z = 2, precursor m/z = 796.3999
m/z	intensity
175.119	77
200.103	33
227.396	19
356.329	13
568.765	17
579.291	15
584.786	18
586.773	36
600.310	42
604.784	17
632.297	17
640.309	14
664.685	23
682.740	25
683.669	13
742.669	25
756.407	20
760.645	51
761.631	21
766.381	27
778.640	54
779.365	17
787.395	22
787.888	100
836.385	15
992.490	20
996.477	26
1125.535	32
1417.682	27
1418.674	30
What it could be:
- AQIHEQERPQAER (99%)
Calculated monoisotopic mass: 1590.7863 Da
Measured neutral mass: 1590.785 Da
Matched peaks: 175.12 [y(1)]; 200.10 [b(2)]; 579.29 [b(5)]; 600.31 [y(5)]; 640.31 [y(10)^2]; 756.41 [y(6)]; 787.40 [parent-H2O^2]; 787.89 [parent-NH3^2]; 836.39 [b(7)]; 992.49 [b(8)]; 996.48 [y(8)-NH3]; 1125.54 [y(9)-NH3]; 1417.68 [b(12)]; 1418.67 [b(12) isotope]

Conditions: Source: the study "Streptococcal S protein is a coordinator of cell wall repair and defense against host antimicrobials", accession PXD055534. The sample comes from Streptococcus pneumoniae D39. Experimental condition: strain: D39; material: cell lysate; medium: C+Y medium; time: exponential phase (OD600 0.2); extract: GFP-Trap pull-down. Proteolysis: trypsin. Note that the instrument was Orbitrap Exploris 480.